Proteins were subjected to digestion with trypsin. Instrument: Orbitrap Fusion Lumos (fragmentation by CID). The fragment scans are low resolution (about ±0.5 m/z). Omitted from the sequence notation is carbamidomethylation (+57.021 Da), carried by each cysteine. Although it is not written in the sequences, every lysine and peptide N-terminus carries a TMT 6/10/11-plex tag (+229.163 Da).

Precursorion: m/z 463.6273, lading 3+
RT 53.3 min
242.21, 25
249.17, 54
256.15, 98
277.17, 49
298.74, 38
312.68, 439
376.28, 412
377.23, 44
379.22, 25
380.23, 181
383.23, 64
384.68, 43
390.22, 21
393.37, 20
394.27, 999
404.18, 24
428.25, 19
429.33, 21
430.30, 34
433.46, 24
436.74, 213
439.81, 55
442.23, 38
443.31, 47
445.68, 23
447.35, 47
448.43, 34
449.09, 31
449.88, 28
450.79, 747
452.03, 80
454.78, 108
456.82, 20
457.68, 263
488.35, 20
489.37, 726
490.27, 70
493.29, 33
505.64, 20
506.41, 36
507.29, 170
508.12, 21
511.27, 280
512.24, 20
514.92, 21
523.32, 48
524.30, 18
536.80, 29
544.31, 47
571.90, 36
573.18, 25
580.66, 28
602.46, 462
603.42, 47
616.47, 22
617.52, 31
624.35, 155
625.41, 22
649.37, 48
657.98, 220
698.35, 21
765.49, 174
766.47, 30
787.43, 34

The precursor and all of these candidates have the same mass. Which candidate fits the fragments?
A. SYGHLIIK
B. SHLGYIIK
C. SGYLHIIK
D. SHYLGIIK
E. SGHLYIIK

Choose E, SGHLYIIK. Matched b and y ions by option: 8 for A, 12 for B, 9 for C, 9 for D and 16 for E.

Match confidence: confident
Interpreted peaks: b(3) 2+ 256.15, b(4) 2+ 312.68, y(1) 376.28, y(1) 13C 377.23, y(4) 2+ 383.23, b(5) 2+ 394.27, y(5) 2+ 439.81, b(6) 2+ 450.79, parent-H2O 3+ 457.68, y(2) 489.37, y(2) 13C 490.27, b(3)-H2O 493.29, b(7) 2+ 507.29, b(3) 511.27, b(3) 13C 512.24, y(7) 2+ 536.80, y(3) 602.46, y(3) 13C 603.42, b(4) 624.35, b(4) 13C 625.41, y(4) 765.49, y(4) 13C 766.47, b(5) 787.43